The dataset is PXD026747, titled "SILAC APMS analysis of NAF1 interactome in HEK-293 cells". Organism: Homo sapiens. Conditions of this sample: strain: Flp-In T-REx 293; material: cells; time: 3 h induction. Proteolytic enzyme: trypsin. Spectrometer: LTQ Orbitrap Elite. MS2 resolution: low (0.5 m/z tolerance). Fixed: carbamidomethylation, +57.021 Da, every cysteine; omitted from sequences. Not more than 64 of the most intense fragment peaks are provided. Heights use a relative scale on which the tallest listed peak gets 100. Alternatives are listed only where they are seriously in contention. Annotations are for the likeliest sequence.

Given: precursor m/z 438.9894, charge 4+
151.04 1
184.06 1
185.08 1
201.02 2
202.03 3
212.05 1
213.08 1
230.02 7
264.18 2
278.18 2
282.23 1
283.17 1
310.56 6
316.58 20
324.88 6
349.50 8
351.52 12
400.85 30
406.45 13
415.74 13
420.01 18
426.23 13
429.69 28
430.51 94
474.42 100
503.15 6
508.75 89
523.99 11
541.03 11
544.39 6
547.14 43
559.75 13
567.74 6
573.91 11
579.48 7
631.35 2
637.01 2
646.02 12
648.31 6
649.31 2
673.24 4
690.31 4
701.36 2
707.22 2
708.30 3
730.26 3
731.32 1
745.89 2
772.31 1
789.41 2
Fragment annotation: 264.18 = y2 +IK(+4), 351.52 = y6²⁺, 400.85 = y7²⁺ +V, 474.42 = y8²⁺ +F, 316.58 = y8³⁺, 523.99 = y9²⁺ +V, 646.02 = y11²⁺ +ED, 508.75 = y13³⁺ +TK(+4), 547.14 = y14³⁺ +D, 230.02 = b2 +ND, 637.01 = y11-H2O²⁺, 690.31 = b6-NH3, 202.03 = a2
Rank 1: NDTK(+4)EDVFVHQTAIK(+4) (0.99)
Molecular formula: C76H113[2H]8N21O26; Calculated monoisotopic mass: 1751.9294 Da; Matched intensity: 53%; Bond coverage: 8 of 14; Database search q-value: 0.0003; Measured neutral mass: 1751.928 Da; Order not shown by the fragments: T3-K4, E5-D6, H10-A13, I14-K15